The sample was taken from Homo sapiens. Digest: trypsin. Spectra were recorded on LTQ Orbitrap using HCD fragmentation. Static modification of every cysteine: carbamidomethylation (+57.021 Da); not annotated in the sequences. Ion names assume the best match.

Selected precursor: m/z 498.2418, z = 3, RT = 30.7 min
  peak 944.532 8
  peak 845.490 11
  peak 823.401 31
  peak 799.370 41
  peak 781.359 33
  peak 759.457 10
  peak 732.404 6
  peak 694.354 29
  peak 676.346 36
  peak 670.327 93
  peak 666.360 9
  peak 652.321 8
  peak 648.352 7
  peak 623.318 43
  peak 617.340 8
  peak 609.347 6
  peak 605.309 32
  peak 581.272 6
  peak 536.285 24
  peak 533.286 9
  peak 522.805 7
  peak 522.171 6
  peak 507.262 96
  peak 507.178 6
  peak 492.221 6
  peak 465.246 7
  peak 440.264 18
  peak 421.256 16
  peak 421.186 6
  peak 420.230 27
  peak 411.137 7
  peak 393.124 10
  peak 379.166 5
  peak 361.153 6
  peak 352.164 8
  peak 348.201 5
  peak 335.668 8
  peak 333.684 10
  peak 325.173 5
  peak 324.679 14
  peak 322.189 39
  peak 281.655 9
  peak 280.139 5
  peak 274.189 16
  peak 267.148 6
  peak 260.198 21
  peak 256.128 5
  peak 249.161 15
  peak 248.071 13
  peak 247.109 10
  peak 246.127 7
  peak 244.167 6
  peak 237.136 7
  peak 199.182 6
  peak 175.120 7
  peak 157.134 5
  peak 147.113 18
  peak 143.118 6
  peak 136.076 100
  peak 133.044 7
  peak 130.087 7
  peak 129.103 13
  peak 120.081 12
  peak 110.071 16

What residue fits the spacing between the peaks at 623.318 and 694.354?
Observed difference: 71.036. Matching residue: alanine (A). Residue mass: 71.037.

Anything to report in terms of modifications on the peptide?
None.

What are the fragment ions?
147.113: y1; 260.198: y2; 420.230: y3; 507.262: y4; 670.327: y5; 335.668: y5(2+); 799.370: y6; 322.189: b3; 421.256: b4; 536.285: b5; 623.318: b6; 694.354: b7; 823.401: b8; 129.103: y1-H2O; 130.087: y1-NH3; 652.321: y5-H2O; 781.359: y6-H2O; 605.309: b6-H2O; 676.346: b7-H2O; 157.134: a2; 666.360: a7; 237.136: internal-HV; 248.071: internal-SC; 352.164: internal-HVD; 361.153: internal-SCL; 393.124: internal-YSC-H2O; 411.137: internal-YSC; 465.246: internal-LHVD; 110.071: immonium H; 133.044: immonium C(cam); 136.076: immonium Y

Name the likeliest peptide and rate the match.
ALHVDSAEYSCLK
Reliability: 0.99